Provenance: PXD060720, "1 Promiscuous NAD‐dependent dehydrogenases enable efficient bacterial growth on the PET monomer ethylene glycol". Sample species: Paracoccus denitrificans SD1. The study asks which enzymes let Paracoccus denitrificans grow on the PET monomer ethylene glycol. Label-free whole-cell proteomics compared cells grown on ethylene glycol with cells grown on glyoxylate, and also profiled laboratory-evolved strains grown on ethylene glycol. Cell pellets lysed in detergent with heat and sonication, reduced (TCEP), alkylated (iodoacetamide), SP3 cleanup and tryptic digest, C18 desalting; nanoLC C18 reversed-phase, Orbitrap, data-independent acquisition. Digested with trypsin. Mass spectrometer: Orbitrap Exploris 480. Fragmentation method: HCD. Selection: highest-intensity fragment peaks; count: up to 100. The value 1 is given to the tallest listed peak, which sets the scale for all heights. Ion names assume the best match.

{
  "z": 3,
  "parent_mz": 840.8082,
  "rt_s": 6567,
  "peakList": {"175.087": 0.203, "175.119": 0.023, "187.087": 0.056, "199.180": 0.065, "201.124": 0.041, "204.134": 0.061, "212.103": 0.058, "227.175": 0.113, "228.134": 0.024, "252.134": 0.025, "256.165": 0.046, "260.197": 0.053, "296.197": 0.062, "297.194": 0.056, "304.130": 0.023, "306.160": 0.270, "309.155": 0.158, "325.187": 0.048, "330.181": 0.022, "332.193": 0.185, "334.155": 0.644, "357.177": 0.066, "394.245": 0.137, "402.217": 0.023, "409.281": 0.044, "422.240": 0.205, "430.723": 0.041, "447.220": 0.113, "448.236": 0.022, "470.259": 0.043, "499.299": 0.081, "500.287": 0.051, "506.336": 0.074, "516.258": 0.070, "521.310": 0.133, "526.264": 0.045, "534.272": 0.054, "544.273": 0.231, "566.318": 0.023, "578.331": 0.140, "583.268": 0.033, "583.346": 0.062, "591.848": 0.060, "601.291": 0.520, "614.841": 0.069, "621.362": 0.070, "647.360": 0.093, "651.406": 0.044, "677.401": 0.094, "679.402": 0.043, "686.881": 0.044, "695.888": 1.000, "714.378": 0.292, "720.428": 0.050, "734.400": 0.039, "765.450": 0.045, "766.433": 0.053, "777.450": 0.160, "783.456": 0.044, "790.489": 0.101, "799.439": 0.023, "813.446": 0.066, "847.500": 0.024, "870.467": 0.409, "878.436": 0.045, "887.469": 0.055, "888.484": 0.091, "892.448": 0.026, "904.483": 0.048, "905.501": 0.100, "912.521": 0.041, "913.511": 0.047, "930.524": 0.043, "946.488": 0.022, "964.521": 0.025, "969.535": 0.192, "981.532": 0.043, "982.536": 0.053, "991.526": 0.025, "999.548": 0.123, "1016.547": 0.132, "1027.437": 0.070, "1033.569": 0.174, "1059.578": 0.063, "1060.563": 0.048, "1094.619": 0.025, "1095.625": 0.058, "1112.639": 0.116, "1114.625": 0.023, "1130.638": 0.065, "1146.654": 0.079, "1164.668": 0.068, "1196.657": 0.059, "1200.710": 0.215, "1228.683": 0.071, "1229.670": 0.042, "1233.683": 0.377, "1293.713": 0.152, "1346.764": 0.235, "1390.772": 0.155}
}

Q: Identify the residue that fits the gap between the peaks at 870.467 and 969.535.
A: Delta = 99.068; match: valine (V) (residue mass 99.068).

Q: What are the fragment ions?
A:
- a2, 199.180
- int LS, 201.124
- y2, 204.134
- int PGG, 212.103
- b2, 227.175
- int NL, 228.134
- int PPG, 252.134
- int VGV, 256.165
- int PPGG, 309.155
- int PGGI, 325.187
- y4, 332.193
- int IEN, 357.177
- int PPGGI, 422.240
- y5, 447.220
- int LIEN, 470.259
- int PPGGIV, 521.310
- y6, 544.273
- b5-17, 566.318
- b5, 583.346
- y7, 601.291
- y15^2, 647.360
- b6-17, 679.402
- y16^2, 695.888
- y8, 714.378
- b7-18, 765.450
- b7-17, 766.433
- b7, 783.456
- y9, 813.446
- y10, 870.467
- y20-17^2, 904.483
- b8-18, 912.521
- b8, 930.524
- y11, 969.535
- b9-18, 999.548
- b10-18, 1112.639
- b10, 1130.638
- y14, 1196.657
- y15, 1293.713
- y16, 1390.772

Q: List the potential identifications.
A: {"LLIENLSFSLPPGGIVGVIGPN(+0.98)GAGK": 0.99}

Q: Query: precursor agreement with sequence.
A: Calculation gives m/z 840.8073, hence an error of +1.1 ppm.